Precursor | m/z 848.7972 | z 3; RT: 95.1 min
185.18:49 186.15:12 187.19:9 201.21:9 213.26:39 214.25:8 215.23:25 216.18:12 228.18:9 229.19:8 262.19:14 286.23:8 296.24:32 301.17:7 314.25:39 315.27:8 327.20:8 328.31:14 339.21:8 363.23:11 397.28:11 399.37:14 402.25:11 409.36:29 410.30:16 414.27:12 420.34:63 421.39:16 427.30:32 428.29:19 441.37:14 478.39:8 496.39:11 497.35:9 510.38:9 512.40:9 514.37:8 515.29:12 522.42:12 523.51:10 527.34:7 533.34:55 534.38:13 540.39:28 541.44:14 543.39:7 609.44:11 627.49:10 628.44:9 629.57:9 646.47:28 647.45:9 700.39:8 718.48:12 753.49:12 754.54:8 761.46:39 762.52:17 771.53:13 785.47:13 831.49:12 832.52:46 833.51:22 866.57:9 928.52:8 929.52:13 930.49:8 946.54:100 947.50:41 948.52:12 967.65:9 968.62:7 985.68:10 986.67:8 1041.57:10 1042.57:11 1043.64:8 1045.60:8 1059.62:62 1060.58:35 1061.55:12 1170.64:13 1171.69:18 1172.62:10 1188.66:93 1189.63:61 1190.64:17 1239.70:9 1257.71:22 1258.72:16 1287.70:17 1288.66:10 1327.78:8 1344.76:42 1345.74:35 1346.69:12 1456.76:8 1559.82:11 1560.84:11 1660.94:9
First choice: LVTLLSGSLTSQGVELNADILGTDK
Estimated probability: 99%
Close rivals: none
Monoisotopic mass: 2543.3694 Da
Error: +0.1 ppm
Explained intensity: 75%
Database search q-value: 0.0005
Measured neutral mass: 2543.370 Da
Peak identities:
185.18 a2
213.26 b2
262.19 y2
286.23 a3
296.24 b3-H2O
314.25 b3
363.23 y3
399.37 a4
402.25 y4-H2O
409.36 b4-H2O
420.34 y4
421.39 y4 13C
427.30 b4
512.40 a5
515.29 y5-H2O
522.42 b5-H2O
533.34 y5
534.38 y5 13C
540.39 b5
609.44 b6-H2O
627.49 b6
646.47 y6
647.45 y6 13C
753.49 b8-H2O
754.54 b8-H2O 13C
761.46 y7
762.52 y7 13C
771.53 b8
832.52 y8
833.51 y8 13C
866.57 b9-H2O
928.52 y9-H2O
929.52 y9-NH3
930.49 y9-NH3 13C
946.54 y9
947.50 y9 13C
967.65 b10-H2O
985.68 b10
986.67 b10 13C
1041.57 y10-H2O
1042.57 y10-NH3
1043.64 y10-NH3 13C
1059.62 y10
1060.58 y10 13C
1170.64 y11-H2O
1188.66 y11
1189.63 y11 13C
1239.70 b13-H2O
1257.71 b13
1258.72 b13 13C
1287.70 y12
1288.66 y12 13C
1344.76 y13
1345.74 y13 13C
1559.82 y15
1560.84 y15 13C
1660.94 y16

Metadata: Recorded for this sample: material: plasma extracellular vesicles. Protein digestion was performed with trypsin. How were the spectra acquired? On Orbitrap Fusion Lumos, using HCD. The fragment scans are low resolution (about ±0.5 m/z).